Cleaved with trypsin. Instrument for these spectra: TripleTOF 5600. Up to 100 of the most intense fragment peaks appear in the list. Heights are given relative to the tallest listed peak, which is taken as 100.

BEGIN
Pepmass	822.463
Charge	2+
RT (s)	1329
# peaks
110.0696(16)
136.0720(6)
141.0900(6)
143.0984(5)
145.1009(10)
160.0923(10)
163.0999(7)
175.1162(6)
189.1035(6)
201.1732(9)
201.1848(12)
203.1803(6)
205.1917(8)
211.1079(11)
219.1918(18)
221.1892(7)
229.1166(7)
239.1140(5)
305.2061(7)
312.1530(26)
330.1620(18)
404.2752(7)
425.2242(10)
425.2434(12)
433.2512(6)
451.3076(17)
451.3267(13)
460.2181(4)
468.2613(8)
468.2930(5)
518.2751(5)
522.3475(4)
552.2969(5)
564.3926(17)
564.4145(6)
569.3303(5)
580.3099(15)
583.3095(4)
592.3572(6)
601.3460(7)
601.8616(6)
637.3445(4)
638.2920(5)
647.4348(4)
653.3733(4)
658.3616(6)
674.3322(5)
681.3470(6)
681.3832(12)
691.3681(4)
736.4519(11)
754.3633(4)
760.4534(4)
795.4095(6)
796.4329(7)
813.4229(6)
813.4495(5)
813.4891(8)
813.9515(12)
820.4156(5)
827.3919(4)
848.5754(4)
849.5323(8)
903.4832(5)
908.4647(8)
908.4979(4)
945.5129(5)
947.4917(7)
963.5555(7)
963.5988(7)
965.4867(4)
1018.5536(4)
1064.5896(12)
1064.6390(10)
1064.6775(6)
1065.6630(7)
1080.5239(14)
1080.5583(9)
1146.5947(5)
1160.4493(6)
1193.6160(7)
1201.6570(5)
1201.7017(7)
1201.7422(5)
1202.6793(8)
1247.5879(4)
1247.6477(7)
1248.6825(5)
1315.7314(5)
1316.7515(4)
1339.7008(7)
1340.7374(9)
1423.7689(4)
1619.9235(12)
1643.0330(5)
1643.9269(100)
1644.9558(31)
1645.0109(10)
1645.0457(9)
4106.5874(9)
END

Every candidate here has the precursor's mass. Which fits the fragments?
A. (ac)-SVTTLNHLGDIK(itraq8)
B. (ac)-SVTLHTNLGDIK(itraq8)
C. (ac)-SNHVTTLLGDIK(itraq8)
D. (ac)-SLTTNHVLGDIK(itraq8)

Candidate B. Compare the matched b and y ions: 11 for A, 16 for B, 9 for C and 9 for D.

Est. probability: 99%
Interpreted peaks: 451.3267 y1 | 564.3926 y2 | 736.4519 y4 | 849.5323 y5 | 1064.6390 y7 | 1201.7017 y8 | 601.3460 y8(2+) | 229.1166 b2 | 330.1620 b3 | 580.3099 b5 | 681.3470 b6 | 795.4095 b7 | 908.4979 b8 | 965.4867 b9 | 1080.5239 b10 | 1193.6160 b11 | 211.1079 b2-18 | 312.1530 b3-18 | 425.2434 b4-18 | 947.4917 b9-18 | 813.4495 prec-18(2+) | 813.9515 prec-17(2+) | 1643.9269 prec | 110.0696 imm H